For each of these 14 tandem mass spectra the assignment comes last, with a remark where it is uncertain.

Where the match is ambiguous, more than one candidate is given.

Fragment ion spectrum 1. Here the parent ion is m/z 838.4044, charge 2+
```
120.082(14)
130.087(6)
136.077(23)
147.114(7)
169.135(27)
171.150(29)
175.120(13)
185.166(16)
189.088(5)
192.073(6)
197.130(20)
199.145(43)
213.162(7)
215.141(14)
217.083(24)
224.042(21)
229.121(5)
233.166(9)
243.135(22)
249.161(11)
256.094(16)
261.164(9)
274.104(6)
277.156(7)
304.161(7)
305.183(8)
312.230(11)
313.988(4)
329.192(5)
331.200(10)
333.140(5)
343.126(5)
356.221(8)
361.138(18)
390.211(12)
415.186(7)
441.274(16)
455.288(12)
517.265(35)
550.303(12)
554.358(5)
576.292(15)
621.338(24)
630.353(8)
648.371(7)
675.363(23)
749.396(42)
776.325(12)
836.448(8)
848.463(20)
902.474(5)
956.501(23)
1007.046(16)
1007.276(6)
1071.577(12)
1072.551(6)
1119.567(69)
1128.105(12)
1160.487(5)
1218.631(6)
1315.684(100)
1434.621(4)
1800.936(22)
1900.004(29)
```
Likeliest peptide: DTGSPVYN(-17.03)AIVWQSR, probability 70%
Peak annotations:
- 1315.68: y11
- 1119.57: y9
- 217.08: b2
- 675.36: y5
- 956.50: y8
- 136.08: imm(Y)
- 361.14: b4
- 256.09: b3-H2O
- 576.29: y4
- 175.12: y1
- 390.21: y3
- 274.10: b3
- 1218.63: y10
- 189.09: a2
- 343.13: b4-H2O
- 333.14: a4

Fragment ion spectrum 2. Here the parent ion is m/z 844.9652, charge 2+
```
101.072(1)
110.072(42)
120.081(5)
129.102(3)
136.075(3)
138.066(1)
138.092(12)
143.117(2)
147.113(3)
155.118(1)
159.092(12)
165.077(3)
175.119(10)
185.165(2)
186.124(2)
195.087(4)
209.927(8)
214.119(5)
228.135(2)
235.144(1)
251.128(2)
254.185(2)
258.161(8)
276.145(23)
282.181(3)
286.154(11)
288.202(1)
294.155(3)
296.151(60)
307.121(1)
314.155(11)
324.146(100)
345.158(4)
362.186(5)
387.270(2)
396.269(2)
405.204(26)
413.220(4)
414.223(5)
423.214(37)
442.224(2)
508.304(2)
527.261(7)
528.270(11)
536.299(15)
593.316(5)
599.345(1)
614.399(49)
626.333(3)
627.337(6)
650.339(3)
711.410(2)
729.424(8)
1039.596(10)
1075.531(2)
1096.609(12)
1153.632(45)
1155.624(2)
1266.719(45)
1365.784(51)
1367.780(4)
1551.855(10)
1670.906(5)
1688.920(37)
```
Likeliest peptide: HWVIGGPVNN(+0.98)GGIVLR, probability 99%
Theoretical neutral mass: 1687.9158 Da
Precursor mass error: +0.0 ppm
Explained intensity: 80%
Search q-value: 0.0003
Peak annotations:
- 324.15: b2
- 296.15: a2
- 1365.78: y14
- 614.40: y6
- 1266.72: y13
- 1153.63: y12
- 110.07: imm(H)
- 1688.92: p
- 423.21: b3
- 405.20: b3-H2O
- 536.30: b4
- 159.09: imm(W)
- 1096.61: y11
- 286.15: WV internal
- 175.12: y1
- 1551.86: y15
- 1039.60: y10
- 729.42: y7
- 258.16: WV-CO internal
- 214.12: VN internal
- 593.32: b5
- 650.34: b6
- 508.30: a4
- 186.12: VN-CO internal
- 387.27: y3
- 1075.53: b10
- 228.14: IGG internal
- 288.20: y2

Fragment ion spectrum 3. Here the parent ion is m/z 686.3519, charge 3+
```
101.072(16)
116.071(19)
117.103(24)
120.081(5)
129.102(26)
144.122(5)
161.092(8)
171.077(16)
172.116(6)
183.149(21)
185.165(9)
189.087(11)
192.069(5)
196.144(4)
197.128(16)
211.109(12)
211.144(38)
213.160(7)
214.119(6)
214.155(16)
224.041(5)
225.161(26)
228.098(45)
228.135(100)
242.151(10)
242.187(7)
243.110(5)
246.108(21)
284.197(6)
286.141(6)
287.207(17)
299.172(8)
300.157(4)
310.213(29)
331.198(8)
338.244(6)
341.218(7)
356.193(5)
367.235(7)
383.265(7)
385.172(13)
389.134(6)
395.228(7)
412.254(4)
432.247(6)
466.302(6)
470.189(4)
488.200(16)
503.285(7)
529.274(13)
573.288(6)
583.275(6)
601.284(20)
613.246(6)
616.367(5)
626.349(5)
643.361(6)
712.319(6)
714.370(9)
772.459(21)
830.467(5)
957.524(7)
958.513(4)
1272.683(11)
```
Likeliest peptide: QNLPTIDQTSEE(+14.02)ALAGVEK, probability 35%
Peak annotations:
- 129.10: y1-H2O
- 101.07: a1
- 503.29: y5
- 432.25: y4
- 830.47: y8
- 243.11: b2
- 616.37: y6
- 356.19: b3

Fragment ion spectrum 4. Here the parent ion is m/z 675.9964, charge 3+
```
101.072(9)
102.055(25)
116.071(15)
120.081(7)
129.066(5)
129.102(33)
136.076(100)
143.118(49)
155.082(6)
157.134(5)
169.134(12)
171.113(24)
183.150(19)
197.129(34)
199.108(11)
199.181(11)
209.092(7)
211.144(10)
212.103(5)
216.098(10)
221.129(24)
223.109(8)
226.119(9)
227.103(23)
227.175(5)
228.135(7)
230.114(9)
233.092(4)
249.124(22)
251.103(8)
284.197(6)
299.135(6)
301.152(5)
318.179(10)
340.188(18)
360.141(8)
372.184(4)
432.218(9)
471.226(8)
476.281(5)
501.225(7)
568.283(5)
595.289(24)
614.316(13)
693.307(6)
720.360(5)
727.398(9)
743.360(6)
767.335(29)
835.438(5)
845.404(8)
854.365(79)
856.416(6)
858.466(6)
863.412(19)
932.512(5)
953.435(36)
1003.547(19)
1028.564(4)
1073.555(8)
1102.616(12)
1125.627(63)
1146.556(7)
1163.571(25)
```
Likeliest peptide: GILGYSEE(+14.02)PLVSGDYNGNK, probability 80%; alternatively GILGYSE(+14.02)EPLVSGDYNGNK, probability 10%
These differ only in where the modification sits.
Peak annotations under the best match:
- 136.08: imm(Y)
- 854.37: y8
- 143.12: a2
- 953.44: y9
- 129.10: y1-H2O
- 767.34: y7
- 102.06: imm(E)
- 1163.57: y11
- 171.11: b2
- 595.29: y5
- 183.15: PL-CO internal
- 863.41: b8
- 199.18: IL-CO internal
- 211.14: PL internal
- 318.18: y3
- 432.22: y4
- 1073.56: b10
- 251.10: YS internal
- 360.14: SEE(+14.02) internal
- 223.11: YS-CO internal
- 845.40: b8-H2O
- 1146.56: y11-NH3
- 284.20: b3
- 301.15: y3-NH3
- 720.36: b7
- 227.18: IL internal
- 233.09: YS-H2O internal

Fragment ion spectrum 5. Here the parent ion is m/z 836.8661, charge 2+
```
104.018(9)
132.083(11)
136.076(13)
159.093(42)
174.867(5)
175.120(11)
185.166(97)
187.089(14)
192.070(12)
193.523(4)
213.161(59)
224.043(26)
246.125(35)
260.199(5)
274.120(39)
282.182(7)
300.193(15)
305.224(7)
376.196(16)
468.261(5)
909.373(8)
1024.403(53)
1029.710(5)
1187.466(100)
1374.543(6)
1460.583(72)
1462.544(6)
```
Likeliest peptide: VISWYDN(-17.03)ESGYSNR, probability 65%
Peak annotations:
- 1187.47: y10
- 185.17: a2
- 1460.58: y12
- 213.16: b2
- 1024.40: y9
- 159.09: imm(W)
- 274.12: SW internal
- 246.13: SW-CO internal
- 376.20: y3
- 300.19: b3
- 136.08: imm(Y)
- 175.12: y1
- 909.37: y8
- 282.18: b3-H2O
- 468.26: b4-H2O

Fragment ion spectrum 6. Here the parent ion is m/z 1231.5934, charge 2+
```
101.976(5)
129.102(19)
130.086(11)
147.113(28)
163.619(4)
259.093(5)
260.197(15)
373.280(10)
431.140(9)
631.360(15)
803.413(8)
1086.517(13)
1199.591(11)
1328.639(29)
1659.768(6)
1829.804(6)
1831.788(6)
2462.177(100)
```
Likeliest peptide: RYLAEN(-17.03)NIEIEMAEGDEELLK, probability 20%; alternatively RYLAENN(-17.03)IEIEMAEGDEELLK, probability 20%
These differ only in where the modification sits.
Peak annotations under the best match:
- 2462.18: p
- 1328.64: b11
- 147.11: y1
- 129.10: y1-H2O
- 631.36: y5
- 260.20: y2
- 1086.52: b9
- 130.09: y1-NH3
- 1199.59: b10
- 373.28: y3
- 431.14: EGDE internal
- 803.41: y7
- 1831.79: b16
- 1659.77: b14
- 259.09: EE internal

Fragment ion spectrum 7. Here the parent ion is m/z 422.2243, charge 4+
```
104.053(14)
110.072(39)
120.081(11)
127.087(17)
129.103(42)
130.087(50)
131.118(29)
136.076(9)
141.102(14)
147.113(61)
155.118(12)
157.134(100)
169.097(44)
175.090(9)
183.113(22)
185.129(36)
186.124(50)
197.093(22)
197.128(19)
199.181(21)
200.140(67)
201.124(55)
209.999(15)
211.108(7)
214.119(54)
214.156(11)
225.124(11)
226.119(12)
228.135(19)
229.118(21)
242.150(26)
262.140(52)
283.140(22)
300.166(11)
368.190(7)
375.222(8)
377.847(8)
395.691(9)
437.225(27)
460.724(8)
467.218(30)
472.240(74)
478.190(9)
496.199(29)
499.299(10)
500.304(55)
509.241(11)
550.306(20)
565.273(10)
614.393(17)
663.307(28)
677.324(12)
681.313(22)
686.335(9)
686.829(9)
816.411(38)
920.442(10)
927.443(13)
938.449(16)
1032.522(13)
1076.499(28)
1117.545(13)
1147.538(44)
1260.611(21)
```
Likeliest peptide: ALLQLAMEHEIHH(+15.99)K, probability 70%; alternatively ALLQLAMEHEIH(+15.99)HK, probability 5%
These differ only in where the modification sits.
Peak annotations under the best match:
- 157.13: a2
- 147.11: y1
- 130.09: y1-NH3
- 1147.54: y9
- 129.10: y1-H2O
- 110.07: imm(H)
- 816.41: y6
- 185.13: b2
- 1076.50: y8
- 437.23: y3
- 283.14: y2-NH3
- 1260.61: y10
- 550.31: y4
- 104.05: imm(M)
- 927.44: y7-H2O
- 300.17: y2
- 565.27: y9-H2O²⁺
- 686.34: y11-NH3²⁺

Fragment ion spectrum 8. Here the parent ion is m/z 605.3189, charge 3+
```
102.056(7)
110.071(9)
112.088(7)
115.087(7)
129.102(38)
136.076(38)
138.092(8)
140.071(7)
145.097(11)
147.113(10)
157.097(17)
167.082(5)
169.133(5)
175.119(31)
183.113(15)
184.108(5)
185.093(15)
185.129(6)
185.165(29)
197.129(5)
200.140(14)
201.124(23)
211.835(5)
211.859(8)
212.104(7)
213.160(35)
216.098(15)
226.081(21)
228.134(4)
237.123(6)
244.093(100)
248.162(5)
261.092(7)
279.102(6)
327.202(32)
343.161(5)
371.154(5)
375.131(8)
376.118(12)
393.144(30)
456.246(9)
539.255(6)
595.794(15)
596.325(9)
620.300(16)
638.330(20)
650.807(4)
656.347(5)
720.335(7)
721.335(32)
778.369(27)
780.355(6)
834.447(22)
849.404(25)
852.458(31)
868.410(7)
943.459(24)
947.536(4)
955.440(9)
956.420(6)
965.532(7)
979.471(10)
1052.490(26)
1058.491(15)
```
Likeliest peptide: EVN(+0.98)GRVPVIAGTGSNNTK, probability 90%
Theoretical neutral mass: 1812.9330 Da
Precursor mass error: +1.0 ppm
Explained intensity: 31%
Peak annotations:
- 129.10: y1-H2O
- 721.34: y7
- 852.46: b8
- 778.37: y8
- 849.40: y9
- 201.12: a2
- 834.45: b8-H2O
- 638.33: b6-H2O
- 620.30: y6
- 216.10: GTG internal
- 147.11: y1
- 102.06: a1
- 112.09: imm(R-NH3)
- 965.53: b9
- 539.26: b5-H2O
- 656.35: b6
- 248.16: y2
- 947.54: b9-H2O

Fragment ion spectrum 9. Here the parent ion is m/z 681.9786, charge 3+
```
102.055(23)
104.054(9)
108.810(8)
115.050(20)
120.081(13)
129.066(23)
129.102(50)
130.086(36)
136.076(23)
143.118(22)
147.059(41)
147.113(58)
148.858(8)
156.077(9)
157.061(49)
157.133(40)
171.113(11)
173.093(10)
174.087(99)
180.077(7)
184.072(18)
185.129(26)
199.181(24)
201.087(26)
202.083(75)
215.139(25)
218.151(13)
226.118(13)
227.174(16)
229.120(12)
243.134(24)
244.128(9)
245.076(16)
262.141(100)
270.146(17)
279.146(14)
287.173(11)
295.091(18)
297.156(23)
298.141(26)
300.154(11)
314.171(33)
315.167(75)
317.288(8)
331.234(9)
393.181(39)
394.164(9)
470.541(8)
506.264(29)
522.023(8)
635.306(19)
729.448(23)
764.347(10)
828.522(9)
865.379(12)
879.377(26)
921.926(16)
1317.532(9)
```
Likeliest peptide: NSLIEAVC(+71.04)ELDEELMDK + a sodium ion in place of a proton (+21.982 Da) (site open), probability 40%
Peak annotations:
- 262.14: y2
- 174.09: a2
- 315.17: b3
- 202.08: b2
- 147.11: y1
- 129.10: y1-H2O
- 393.18: y3
- 130.09: y1-NH3
- 314.17: IEA internal
- 506.26: y4
- 879.38: y7
- 201.09: EA internal
- 298.14: b3-NH3
- 215.14: IE-CO internal
- 243.13: IE internal
- 199.18: LI-CO internal
- 102.06: imm(E)
- 297.16: b3-H2O
- 143.12: AV-CO internal
- 635.31: y5
- 184.07: b2-H2O
- 227.17: LI internal
- 921.93: y15²⁺
- 245.08: DE internal
- 229.12: LD internal
- 865.38: y14²⁺
- 300.15: EAV internal
- 287.17: a3
- 171.11: AV internal
- 764.35: y6
- 173.09: EA-CO internal
- 104.05: imm(M)
- 1317.53: y10
- 244.13: y2-H2O

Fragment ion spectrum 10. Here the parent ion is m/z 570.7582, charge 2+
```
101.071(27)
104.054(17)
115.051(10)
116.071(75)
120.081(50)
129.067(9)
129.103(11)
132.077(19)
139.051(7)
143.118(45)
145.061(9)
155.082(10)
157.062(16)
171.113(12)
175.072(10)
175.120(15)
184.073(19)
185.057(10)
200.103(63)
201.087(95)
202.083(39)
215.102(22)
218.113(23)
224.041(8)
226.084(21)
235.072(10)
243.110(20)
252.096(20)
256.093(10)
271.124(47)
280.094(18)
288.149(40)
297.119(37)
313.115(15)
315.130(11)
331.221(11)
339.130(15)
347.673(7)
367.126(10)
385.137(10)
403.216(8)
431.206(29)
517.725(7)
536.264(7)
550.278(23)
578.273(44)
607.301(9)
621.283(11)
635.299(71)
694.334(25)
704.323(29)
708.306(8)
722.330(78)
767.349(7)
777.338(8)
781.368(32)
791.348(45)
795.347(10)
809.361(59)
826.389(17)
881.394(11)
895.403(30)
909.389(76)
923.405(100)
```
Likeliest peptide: MRE(+14.02)FGSSNQA, probability 85%; alternatively MR(+14.02)EFGSSNQA, probability 5%
These differ only in where the modification sits.
Theoretical neutral mass: 1139.5030 Da
Precursor mass error: -1.0 ppm
Explained intensity: 63%
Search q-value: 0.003
Peak annotations under the best match:
- 923.41: b8
- 201.09: y2-NH3
- 722.33: b6
- 635.30: b5
- 200.10: y2-H2O
- 809.36: b7
- 120.08: imm(F)
- 271.12: b2-NH3
- 791.35: b7-H2O
- 578.27: b4
- 288.15: b2
- 202.08: SN internal
- 781.37: a7
- 704.32: b6-H2O
- 431.21: b3
- 101.07: imm(Q)
- 694.33: a6
- 550.28: a4
- 218.11: y2
- 243.11: NQ internal
- 184.07: SN-H2O internal
- 104.05: imm(M)
- 157.06: SS-H2O internal
- 315.13: y3-NH3
- 175.07: SS internal
- 145.06: GS internal
- 607.30: a5
- 403.22: a3
- 517.73: b9-NH3²⁺

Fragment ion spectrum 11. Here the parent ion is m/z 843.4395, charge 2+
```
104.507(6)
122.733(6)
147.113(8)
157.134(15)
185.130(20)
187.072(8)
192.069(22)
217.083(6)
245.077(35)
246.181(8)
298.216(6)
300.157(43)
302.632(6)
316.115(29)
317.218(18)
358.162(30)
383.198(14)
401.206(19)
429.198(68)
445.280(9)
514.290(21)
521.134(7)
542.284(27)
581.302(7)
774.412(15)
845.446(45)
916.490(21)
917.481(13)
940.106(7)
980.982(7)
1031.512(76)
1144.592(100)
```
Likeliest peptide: LAN(+0.98)EILDAANNTGAAVK, probability 99%
Theoretical neutral mass: 1684.8632 Da
Precursor mass error: +0.8 ppm
Explained intensity: 86%
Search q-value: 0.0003
Peak annotations:
- 1144.59: y12
- 1031.51: y11
- 429.20: b4
- 845.45: y9
- 300.16: b3
- 245.08: N(+0.98)E internal
- 358.16: N(+0.98)EI internal
- 316.12: AN(+0.98)E internal
- 542.28: b5
- 916.49: y10
- 514.29: a5
- 185.13: b2
- 401.21: a4
- 317.22: y3
- 774.41: y8
- 157.13: a2
- 445.28: y5
- 246.18: y2
- 147.11: y1
- 187.07: AN(+0.98) internal
- 217.08: N(+0.98)E-CO internal

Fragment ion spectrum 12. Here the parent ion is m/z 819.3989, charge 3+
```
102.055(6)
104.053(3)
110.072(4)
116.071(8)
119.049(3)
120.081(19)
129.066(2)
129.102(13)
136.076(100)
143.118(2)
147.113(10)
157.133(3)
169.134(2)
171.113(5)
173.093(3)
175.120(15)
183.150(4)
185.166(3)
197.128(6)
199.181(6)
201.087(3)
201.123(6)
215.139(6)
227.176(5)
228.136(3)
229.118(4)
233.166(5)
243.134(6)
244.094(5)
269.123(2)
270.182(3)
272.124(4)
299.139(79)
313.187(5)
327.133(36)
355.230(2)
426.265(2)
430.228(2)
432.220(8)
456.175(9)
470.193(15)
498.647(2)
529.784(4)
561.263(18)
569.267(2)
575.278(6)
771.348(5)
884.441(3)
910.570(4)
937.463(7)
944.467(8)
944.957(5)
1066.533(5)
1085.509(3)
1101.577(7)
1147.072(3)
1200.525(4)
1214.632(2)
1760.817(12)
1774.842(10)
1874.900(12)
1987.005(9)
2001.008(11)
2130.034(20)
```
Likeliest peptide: YYELIE(+14.02)SEELDRILDEGAER, probability 10%; alternatively YYELIESE(+14.02)ELDRILDEGAER, probability 10%; alternatively YYELIESEE(+14.02)LDRILDEGAER, probability 10%; alternatively YYELIESEELD(+14.02)RILDEGAER, probability 5%
These differ only in where the modification sits.
Peak annotations under the best match:
- 136.08: imm(Y)
- 299.14: a2
- 327.13: b2
- 2130.03: y18
- 561.26: y5
- 175.12: y1
- 2001.01: y17
- 1774.84: y15
- 456.18: b3
- 944.47: y16²⁺
- 432.22: y4
- 102.06: imm(E)
- 243.13: EL internal
- 199.18: LI-CO internal
- 215.14: EL-CO internal
- 201.12: LD-CO internal
- 227.18: LI internal
- 529.78: y9²⁺
- 229.12: LD internal
- 201.09: AE internal
- 884.44: y8-H2O
- 173.09: AE-CO internal
- 1147.07: y19²⁺
- 129.07: GA internal
- 569.27: b4

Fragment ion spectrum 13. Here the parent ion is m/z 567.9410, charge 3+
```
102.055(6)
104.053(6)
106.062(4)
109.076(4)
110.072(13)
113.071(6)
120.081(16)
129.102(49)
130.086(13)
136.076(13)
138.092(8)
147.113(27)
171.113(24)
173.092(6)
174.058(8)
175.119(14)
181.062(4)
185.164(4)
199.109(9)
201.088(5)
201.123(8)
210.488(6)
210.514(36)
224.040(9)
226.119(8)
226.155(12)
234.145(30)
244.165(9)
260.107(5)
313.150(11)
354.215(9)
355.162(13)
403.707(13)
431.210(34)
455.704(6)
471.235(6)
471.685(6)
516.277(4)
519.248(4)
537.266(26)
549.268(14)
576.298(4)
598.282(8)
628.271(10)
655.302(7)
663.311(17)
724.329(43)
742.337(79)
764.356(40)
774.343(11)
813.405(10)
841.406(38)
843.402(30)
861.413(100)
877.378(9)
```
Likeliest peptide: KPQEN(+0.98)GSVPTNWESK, probability 95%
Theoretical neutral mass: 1700.8006 Da
Precursor mass error: +0.3 ppm
Explained intensity: 70%
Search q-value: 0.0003
Peak annotations:
- 861.41: y7
- 742.34: b7
- 129.10: y1-H2O
- 724.33: b7-H2O
- 764.36: y6
- 841.41: b8
- 431.21: y7²⁺
- 234.15: y2
- 843.40: y7-H2O
- 147.11: y1
- 171.11: PT-CO internal
- 663.31: y5
- 549.27: y4
- 130.09: y1-NH3
- 355.16: PQE internal
- 226.16: b2
- 313.15: PTN internal
- 628.27: PTNWE internal
- 354.22: b3
- 199.11: PT internal
- 598.28: b5
- 226.12: PQ internal
- 655.30: b6
- 102.06: imm(E)
- 173.09: y3-H2O²⁺

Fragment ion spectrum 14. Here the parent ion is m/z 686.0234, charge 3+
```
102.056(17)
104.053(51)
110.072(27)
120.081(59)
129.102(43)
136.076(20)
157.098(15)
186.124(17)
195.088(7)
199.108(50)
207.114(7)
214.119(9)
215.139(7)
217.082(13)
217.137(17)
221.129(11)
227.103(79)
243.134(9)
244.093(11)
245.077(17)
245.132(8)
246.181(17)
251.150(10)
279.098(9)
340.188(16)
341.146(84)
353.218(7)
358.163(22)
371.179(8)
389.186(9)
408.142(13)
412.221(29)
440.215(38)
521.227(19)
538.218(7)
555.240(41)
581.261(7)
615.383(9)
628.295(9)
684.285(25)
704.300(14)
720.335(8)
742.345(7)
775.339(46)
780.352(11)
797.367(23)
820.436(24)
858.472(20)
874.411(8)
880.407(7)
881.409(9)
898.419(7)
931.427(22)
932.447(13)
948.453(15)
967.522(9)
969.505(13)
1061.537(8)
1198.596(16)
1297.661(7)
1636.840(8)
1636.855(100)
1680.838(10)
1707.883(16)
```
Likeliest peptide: EGAEQIISEIQN(+0.98)QLQNLK, probability 20%; alternatively EGAEQIISEIQNQ(+0.98)LQNLK, probability 15%
These differ only in where the modification sits.
Peak annotations under the best match:
- 129.10: y1-H2O
- 858.47: y7
- 102.06: a1
- 1198.60: b11
- 969.51: y8-NH3
- 628.30: b6
- 615.38: y5
- 1297.66: y11-H2O

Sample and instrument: Material from Bacillus subtilis subsp. subtilis str. 168 was analysed. Digestion: trypsin. Acquisition instrument: Q Exactive.